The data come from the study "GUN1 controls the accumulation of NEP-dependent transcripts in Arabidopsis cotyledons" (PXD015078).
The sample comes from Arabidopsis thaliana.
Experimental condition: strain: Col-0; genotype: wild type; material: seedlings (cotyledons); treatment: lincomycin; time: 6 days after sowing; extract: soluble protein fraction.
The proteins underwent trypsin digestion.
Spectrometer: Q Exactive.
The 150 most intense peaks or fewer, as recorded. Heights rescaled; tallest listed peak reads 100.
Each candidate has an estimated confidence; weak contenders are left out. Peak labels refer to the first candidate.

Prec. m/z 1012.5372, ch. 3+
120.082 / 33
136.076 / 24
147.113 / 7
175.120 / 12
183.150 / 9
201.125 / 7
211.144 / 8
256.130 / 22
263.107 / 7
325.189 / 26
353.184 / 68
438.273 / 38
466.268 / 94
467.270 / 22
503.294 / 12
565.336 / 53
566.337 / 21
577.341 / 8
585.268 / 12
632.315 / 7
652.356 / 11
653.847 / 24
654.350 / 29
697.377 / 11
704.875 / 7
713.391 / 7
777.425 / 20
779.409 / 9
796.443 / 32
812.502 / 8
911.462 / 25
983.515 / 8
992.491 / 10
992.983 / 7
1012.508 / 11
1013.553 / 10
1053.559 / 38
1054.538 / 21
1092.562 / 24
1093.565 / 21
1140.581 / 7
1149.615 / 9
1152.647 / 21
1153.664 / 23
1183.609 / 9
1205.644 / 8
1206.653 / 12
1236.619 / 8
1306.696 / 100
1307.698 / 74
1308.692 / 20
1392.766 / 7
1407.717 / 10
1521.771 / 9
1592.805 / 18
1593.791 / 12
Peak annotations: 136.08 is imm(Y); 175.12 is y1+; 183.15 is PL-CO internal; 201.13 is SL internal; 211.14 is PL internal; 256.13 is b2+; 325.19 is a3+; 353.18 is b3+; 438.27 is a4+; 466.27 is b4+; 467.27 is b4+ isotope; 503.29 is y4+; 565.34 is b5+; 566.34 is b5+ isotope; 652.36 is b6+; 653.85 is y13++; 654.35 is y13++ isotope; 697.38 is y6+; 779.41 is y7-NH3+; 796.44 is y7+; 911.46 is y8+; 992.49 is y19++; 1053.56 is y10+; 1092.56 is y21++; 1140.58 is y22-NH3++; 1183.61 is y23-H2O++; 1306.70 is y13+; 1307.70 is y13+ isotope; 1308.69 is y13+ 2nd isotope; 1407.72 is y14+; 1521.77 is y15+; 1592.81 is y16+
Proposed peptide: [Formyl]-LNPLVSSLSLYDIANTPGVAADVGHINTR (prob. 90%)
Modified residues: formylation on the N-terminus
Formula: C133H215N37O44
Theoretical neutral mass: 3034.5724 Da
Explained intensity: 75%
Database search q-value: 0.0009
Neutral mass: 3034.590 Da
Order not fixed by the main ion series: L1-N2, S7-L8, S9-L10, Y11-I13, P17-V19, G24-H25, I26-T28